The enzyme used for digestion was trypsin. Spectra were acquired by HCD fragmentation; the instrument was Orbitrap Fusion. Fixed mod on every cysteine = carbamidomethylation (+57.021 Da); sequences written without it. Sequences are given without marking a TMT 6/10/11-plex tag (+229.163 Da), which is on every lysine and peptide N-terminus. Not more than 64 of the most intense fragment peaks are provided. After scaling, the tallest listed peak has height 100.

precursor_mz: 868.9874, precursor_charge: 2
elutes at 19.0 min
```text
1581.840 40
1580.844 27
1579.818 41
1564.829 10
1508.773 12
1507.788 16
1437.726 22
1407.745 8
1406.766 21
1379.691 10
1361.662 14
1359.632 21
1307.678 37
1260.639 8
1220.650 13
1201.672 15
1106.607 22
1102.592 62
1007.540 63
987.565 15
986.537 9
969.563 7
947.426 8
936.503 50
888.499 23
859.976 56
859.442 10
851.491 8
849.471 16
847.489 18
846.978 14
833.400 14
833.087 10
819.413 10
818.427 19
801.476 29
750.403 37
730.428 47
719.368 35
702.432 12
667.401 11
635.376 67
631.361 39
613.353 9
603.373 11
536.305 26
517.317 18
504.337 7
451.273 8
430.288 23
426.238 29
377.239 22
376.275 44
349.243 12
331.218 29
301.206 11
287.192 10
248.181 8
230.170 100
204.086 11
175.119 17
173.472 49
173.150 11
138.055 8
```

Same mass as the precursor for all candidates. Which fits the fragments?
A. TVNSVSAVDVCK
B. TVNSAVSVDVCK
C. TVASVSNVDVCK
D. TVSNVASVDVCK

TVSNVASVDVCK, option D.

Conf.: 99%
Peak identities:
y1: 376.275
y2: 536.305
y3: 635.376
y4: 750.403
y5: 849.471
y6: 936.503
y7: 1007.540
y8: 1106.607
y9: 1220.650
y10: 1307.678
y11: 1406.766
b1: 331.218
b2: 430.288
b3: 517.317
b4: 631.361
b5: 730.428
b6: 801.476
b7: 888.499
b8: 987.565
b9: 1102.592
b10: 1201.672
b4-18: 613.353
b8-18: 969.563
a5: 702.432
prec-18(2+): 859.976
cleaved tag: 230.170